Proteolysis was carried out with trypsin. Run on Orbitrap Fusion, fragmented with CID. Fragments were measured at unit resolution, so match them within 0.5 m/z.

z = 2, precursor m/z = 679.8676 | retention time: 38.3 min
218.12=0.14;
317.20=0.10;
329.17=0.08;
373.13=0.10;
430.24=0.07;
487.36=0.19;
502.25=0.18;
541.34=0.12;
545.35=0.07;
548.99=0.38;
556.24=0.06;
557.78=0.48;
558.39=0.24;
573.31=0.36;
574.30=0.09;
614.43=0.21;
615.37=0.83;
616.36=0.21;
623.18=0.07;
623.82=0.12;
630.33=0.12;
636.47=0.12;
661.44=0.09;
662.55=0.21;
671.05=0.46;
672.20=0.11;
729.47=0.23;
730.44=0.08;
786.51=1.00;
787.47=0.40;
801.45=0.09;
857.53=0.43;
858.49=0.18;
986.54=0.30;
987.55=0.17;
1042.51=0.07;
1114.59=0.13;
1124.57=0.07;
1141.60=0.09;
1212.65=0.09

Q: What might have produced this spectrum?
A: LMQEAGGNAGLVAK
Posterior probability: 0.99
Could also be: none close

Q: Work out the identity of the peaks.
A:
218.12: y(2)
317.20: y(3)
373.13: b(3)
430.24: y(4)
487.36: y(5)
502.25: b(4)
541.34: y(6)-NH3
545.35: a(5)
548.99: y(12)-H2O(2+)
556.24: b(5)-NH3
557.78: y(12)(2+)
558.39: y(6)
573.31: b(5)
574.30: b(5) iso1
614.43: y(13)-H2O(2+)
623.18: y(13)(2+)
630.33: b(6)
671.05: precursor-H2O(2+)
729.47: y(8)
730.44: y(8) iso1
786.51: y(9)
787.47: y(9) iso1
801.45: b(8)
857.53: y(10)
858.49: y(10) iso1
986.54: y(11)
987.55: y(11) iso1
1042.51: b(11)
1114.59: y(12)
1124.57: b(12)-NH3
1141.60: b(12)
1212.65: b(13)

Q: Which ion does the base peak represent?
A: The ion observed at m/z 786.51 is y(9). It represents the last 9 residues (GGNAGLVAK), charge 1+.

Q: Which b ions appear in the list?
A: b3, b4, b5, b6, b8, b11, b12 and b13.

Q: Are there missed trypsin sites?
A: It has none.

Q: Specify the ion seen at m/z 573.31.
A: Ion: b(5). m/z: 573.31. Corresponds to the first 5 residues (LMQEA), charge 1+.